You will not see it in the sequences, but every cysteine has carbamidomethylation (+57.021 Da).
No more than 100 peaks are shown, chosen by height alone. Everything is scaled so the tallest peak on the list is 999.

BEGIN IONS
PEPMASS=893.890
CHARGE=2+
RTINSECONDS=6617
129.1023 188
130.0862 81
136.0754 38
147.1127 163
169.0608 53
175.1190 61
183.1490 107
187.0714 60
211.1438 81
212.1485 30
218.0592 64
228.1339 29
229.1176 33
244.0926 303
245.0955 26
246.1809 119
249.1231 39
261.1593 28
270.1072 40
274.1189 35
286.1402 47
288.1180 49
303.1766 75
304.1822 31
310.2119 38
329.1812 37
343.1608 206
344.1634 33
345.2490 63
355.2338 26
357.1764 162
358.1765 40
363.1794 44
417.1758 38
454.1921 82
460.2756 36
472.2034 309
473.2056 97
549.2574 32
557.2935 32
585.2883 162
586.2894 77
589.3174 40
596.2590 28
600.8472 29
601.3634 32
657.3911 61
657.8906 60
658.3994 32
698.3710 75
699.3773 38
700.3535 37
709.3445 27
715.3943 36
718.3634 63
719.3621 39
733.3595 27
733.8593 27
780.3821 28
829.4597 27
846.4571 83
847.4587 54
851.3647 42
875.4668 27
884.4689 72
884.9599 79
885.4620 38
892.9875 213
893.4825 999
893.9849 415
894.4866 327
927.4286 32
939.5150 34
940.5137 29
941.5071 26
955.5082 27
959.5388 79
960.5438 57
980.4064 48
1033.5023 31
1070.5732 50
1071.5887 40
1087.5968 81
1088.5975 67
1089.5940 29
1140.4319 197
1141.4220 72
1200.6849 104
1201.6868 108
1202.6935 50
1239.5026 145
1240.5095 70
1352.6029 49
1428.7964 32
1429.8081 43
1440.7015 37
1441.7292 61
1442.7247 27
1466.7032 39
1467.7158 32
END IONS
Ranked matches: {"GETFLVCENGMWGMR": "99%"}
Modifications: only the fixed ones
Elemental formula: C76H115N21O23S3
Intensity explained: 12%
Backbone bonds with an ion: 10 of 14
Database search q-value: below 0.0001
Protein: Alanine--glyoxylate aminotransferase (NEMVEDRAFT_v1g112567, A7SBV0)
Organism: Nematostella vectensis
Observed mass: 1785.765 Da
Order not fixed by the main ion series: G1-E2, N9-M11, G13-M14
Ions assigned: 1140.43: y9, 1239.50: y10, 1240.51: y10 M+1, 175.12: y1, 187.07: b2, 169.06: b2-H2O, 1352.60: y11, 288.12: b3, 980.41: y8, 363.18: y3, 851.36: y7, 270.11: b3-H2O, 417.18: b4-H2O, 549.26: y4

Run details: Sample source (organism): Nematostella vectensis. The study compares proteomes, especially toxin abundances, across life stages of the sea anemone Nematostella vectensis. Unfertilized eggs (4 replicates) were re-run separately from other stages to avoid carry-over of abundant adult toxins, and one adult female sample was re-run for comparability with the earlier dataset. The peptides come from proteins digested with trypsin. Note that the data were acquired on Q Exactive with HCD fragmentation.